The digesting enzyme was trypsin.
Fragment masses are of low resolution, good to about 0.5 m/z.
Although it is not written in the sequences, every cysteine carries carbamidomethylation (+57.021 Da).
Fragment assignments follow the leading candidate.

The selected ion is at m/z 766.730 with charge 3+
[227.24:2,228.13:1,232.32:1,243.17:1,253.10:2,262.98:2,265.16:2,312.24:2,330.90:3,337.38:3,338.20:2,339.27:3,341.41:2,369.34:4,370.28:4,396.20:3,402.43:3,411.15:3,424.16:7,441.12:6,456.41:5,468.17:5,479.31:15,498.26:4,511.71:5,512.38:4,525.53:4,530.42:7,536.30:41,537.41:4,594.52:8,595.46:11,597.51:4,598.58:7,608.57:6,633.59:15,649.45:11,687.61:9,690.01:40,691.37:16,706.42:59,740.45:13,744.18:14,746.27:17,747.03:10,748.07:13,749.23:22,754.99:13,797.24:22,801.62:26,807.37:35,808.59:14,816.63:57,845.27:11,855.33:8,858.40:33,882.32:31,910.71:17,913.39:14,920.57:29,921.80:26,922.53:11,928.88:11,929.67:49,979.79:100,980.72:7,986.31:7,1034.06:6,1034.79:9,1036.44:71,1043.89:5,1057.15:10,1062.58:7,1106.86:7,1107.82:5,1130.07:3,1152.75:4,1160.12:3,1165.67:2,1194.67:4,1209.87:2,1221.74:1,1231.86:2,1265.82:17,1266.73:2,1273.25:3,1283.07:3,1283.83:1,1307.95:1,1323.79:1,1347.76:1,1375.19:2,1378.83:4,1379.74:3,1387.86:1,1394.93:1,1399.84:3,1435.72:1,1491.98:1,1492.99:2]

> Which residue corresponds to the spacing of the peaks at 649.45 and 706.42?
The gap equals 56.97 and corresponds to glycine (G), which has a residue mass of 57.02.

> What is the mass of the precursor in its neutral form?
The calculation (m/z − 1.00728) × 3 returns 2297.168 Da.

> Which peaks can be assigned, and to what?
[(479.31, "y4"), (536.30, "y5"), (649.45, "y6"), (706.42, "y7"), (807.37, "y8"), (920.57, "y9"), (929.67, "y18^2"), (986.31, "y19^2"), (498.26, "b6"), (740.45, "b8"), (1194.67, "b12"), (1265.82, "b13"), (633.59, "b13^2"), (1378.83, "b14"), (690.01, "b14^2"), (1491.98, "b15"), (797.24, "b16^2"), (882.32, "b18^2"), (910.71, "b19^2"), (1062.58, "b22^2"), (816.63, "b17-18^2"), (537.41, "y5 iso1"), (1266.73, "b13 iso1"), (1379.74, "b14 iso1")]

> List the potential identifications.
- AAANIGLEPEEVAIITGIGCSGR [high]

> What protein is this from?
Pyruvate ferredoxin oxidoreductase, beta subunit (porB, A0A0H3KCH0), residues 31 to 53.

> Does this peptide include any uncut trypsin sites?
None.